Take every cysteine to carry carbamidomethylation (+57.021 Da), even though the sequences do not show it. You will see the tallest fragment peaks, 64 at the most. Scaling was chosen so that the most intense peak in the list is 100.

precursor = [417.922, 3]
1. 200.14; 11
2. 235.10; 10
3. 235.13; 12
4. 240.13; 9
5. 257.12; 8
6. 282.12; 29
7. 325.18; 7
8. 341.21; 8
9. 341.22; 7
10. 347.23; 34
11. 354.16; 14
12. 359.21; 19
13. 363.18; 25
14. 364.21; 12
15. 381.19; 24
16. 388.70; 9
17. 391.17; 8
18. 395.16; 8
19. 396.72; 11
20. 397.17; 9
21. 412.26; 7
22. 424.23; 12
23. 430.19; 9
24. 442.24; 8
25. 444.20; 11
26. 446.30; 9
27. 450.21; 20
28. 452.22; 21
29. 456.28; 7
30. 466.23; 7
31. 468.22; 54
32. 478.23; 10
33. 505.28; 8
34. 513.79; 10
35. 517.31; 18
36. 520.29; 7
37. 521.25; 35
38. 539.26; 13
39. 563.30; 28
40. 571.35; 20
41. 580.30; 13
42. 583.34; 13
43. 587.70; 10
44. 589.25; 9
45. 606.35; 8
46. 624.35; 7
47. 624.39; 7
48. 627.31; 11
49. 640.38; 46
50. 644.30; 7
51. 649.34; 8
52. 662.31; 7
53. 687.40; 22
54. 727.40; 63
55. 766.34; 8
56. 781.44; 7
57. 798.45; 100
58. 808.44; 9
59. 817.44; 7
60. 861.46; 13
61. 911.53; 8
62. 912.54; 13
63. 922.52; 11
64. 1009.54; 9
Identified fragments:
mz,ion
347.23,y3 +SIK
446.30,y4 +V
640.38,y6 +GH
727.40,y7 +S
364.21,y7^2
798.45,y8 +A
911.53,y9 +L
341.22,b3 +LIN
381.19,internal-SGHV
Peptide call: LINLASGHVSIK, 99%
Mods: none | Elemental formula: C56H98N16O16 | Calculated monoisotopic mass: 1250.7347 Da | Bond coverage: 6 of 11 | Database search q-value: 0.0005 | Protein: 3-oxoacyl-[acyl-carrier-protein] synthase 2 (fabF, Q57EQ6) | Position in protein: 145-156 | Stretches of unproven order: L1-N3, G7-H8, S10-K12

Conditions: The sample is from Brucella abortus. Protein cleavage by trypsin. The measurements were made on timsTOF Pro.